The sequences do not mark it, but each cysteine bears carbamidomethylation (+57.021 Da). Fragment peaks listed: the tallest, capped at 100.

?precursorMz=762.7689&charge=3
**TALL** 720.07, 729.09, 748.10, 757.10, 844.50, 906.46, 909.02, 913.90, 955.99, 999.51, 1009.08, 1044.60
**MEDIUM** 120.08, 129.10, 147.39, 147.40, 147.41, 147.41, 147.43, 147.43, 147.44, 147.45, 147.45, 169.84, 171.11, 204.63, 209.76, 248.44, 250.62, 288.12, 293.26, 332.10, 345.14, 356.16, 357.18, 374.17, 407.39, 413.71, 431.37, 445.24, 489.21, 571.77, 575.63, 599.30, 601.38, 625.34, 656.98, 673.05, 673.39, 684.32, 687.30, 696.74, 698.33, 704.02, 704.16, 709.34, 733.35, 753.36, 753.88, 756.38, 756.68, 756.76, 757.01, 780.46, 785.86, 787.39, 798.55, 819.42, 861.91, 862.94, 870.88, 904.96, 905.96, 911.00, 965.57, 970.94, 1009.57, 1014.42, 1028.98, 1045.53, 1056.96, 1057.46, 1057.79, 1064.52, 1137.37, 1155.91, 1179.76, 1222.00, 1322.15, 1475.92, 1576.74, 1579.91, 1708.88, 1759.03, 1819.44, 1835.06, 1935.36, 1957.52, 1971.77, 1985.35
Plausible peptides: {"TPASLEPKPLASPIRDRPAAAK": "weak"}
Observed mass: 2285.285 Da
Explained peaks:
y1-H2O: 129.10
a2: 171.11
b4: 357.18
b6: 599.30
y19^3: 673.05
y19^3 iso1: 673.39
y20^3: 696.74
y21^3: 729.09
parent-H2O^3: 756.76
parent-NH3^3: 757.10
y16^2: 844.50
y17^2: 909.02
y18^2: 965.57
y19^2: 1009.08
y20^2: 1044.60

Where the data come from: Recorded for this sample: run type: standard. Fragmentation | HCD. These are synthetic peptides, not a digest.